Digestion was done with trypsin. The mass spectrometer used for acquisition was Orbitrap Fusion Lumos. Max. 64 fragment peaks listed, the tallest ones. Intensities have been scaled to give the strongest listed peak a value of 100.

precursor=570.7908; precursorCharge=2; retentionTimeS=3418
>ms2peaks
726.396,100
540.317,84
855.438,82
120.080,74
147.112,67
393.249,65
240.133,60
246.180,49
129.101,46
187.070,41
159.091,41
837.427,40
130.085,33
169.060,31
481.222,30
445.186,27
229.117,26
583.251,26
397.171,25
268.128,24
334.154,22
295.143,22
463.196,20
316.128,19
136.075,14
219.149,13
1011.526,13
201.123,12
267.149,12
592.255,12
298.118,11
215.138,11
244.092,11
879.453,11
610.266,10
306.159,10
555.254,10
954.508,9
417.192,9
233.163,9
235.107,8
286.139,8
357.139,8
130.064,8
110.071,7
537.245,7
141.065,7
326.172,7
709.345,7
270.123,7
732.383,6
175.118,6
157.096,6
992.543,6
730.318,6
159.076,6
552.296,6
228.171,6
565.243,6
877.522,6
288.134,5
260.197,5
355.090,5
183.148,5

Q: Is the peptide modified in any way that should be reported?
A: None to report.

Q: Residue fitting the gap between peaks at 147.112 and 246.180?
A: Measured gap 99.068 versus residue mass 99.068: a match to valine (V).

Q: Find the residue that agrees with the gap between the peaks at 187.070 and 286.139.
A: Gap: 99.069 | Match: valine (V) | Residue mass: 99.068

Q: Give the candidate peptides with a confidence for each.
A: EGVEWFFVK, probability 99%

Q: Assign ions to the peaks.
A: 120.080: imm(F) | 129.101: y1-H2O | 130.085: y1-NH3 | 147.112: y1 | 157.096: internal-GV | 159.076: a2 | 159.091: imm(W) | 169.060: b2-H2O | 187.070: b2 | 201.123: internal-VE-CO | 228.171: y2-H2O | 229.117: internal-VE | 246.180: y2 | 267.149: internal-FF-CO | 268.128: b3-H2O | 286.139: b3 | 288.134: internal-EW-CO | 295.143: internal-FF | 298.118: internal-EW-H2O | 306.159: internal-WF-CO | 316.128: internal-EW | 334.154: internal-WF | 393.249: y3 | 397.171: b4-H2O | 445.186: internal-EWF-H2O | 463.196: internal-EWF | 481.222: internal-WFF | 540.317: y4 | 583.251: b5-H2O | 610.266: internal-EWFF | 726.396: y5 | 730.318: b6-H2O | 837.427: y6-H2O | 855.438: y6 | 954.508: y7 | 1011.526: y8

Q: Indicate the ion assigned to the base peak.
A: m/z 726.396 is identified as y5, representing the last 5 residues (WFFVK), charge 1+.